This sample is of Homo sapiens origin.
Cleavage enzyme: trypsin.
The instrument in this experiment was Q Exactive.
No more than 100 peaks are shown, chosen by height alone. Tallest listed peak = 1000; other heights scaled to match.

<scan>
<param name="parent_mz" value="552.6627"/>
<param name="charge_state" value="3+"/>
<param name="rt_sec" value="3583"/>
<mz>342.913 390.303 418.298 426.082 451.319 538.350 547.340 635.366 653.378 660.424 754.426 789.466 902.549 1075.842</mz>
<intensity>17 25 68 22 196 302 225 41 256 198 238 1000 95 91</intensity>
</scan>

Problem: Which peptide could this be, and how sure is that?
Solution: [+304.2071]-LELEITDSK[+304.2071] (prob. 0.99)

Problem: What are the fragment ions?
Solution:
b4	789.47
y2	538.35
y3	653.38
y4	754.43
b2	547.34
b3	660.42
y1	451.32
b5	902.55
b1	418.30
y3-H2O	635.37
a1	390.30

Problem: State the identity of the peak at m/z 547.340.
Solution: The identity of the m/z 547.340 peak is b2: the first 2 residues (LE), charge 1+.

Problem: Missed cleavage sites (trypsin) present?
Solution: Missed cleavages: none.

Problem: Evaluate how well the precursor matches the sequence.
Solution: m/z calculated: 552.6619. Resulting error: +1.5 ppm.

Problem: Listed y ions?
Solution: y1, y2, y3 and y4.